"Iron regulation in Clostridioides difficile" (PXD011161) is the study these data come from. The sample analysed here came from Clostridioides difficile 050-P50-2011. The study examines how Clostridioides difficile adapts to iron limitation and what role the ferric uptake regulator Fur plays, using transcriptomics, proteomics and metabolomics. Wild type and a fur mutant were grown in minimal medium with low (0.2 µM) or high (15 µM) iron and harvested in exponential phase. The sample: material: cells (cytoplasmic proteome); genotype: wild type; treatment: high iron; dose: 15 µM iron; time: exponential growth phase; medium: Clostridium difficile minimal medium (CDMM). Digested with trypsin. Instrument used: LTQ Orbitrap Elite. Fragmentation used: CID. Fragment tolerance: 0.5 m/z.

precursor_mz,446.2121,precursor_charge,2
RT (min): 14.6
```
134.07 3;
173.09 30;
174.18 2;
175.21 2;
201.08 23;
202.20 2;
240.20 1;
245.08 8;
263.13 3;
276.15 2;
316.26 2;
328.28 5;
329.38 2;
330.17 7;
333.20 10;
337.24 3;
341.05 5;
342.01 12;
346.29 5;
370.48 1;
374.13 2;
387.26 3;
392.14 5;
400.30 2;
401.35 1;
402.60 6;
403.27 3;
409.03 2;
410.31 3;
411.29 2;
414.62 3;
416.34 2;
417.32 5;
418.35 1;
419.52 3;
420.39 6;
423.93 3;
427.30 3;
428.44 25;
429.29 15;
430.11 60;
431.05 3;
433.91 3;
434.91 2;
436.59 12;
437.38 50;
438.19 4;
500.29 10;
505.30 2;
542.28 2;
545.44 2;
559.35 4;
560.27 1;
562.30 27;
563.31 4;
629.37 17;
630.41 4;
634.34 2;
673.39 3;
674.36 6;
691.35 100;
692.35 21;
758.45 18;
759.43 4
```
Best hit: SLENDGTR - 99%
Mods: none; Formula: C34H58N12O16; Calculated mass: 890.4094 Da; Mass error: +0.3 ppm; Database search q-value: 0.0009; Precursor neutral mass: 890.410 Da
Explained peaks: 173.09 -> a2, 175.21 -> y1, 201.08 -> b2, 276.15 -> y2, 316.26 -> y3-17, 330.17 -> b3, 333.20 -> y3, 437.38 -> p-18^2, 559.35 -> b5, 560.27 -> b5 13C, 562.30 -> y5, 563.31 -> y5 13C, 673.39 -> y6-18, 674.36 -> y6-17, 691.35 -> y6, 692.35 -> y6 13C